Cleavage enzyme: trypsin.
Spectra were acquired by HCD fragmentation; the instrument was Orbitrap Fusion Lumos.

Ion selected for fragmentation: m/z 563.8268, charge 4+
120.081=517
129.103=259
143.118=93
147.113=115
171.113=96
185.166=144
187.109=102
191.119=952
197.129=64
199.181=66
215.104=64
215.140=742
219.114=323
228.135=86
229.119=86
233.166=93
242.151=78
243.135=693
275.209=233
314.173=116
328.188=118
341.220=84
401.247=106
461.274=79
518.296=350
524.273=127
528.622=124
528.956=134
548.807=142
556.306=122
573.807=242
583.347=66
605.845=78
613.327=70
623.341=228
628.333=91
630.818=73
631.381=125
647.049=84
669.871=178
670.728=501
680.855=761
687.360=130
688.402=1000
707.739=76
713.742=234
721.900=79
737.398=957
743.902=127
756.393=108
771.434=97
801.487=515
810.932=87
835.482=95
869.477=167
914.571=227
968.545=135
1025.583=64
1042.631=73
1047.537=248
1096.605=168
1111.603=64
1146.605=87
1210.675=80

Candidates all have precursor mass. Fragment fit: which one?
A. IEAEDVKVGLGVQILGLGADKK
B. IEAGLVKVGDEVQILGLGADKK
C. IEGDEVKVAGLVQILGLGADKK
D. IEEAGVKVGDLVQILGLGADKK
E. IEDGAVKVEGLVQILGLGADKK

Option B. For the b and y ions, the match counts are 20 for A, 24 for B, 18 for C, 18 for D and 18 for E.

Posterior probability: 99%
Assignments: y1 at 147.113 | y2 at 275.209 | y4 at 461.274 | y5 at 518.296 | y6 at 631.381 | y7 at 688.402 | y8 at 801.487 | y8(2+) at 401.247 | y9 at 914.571 | y10 at 1042.631 | y14(2+) at 721.900 | y15(2+) at 771.434 | y16(2+) at 835.482 | y19(3+) at 647.049 | y20(3+) at 670.728 | y21(3+) at 713.742 | b2 at 243.135 | b3 at 314.173 | b6 at 583.347 | b11 at 1111.603 | b11(2+) at 556.306 | b12 at 1210.675 | b12(2+) at 605.845 | b13(2+) at 669.871 | y1-H2O at 129.103 | y3-NH3(2+) at 187.109 | a2 at 215.140 | int. GL-CO at 143.118 | int. GL at 171.113 | int. VQ at 228.135 | int. EV at 229.119 | int. QI at 242.151 | int. VQI at 341.220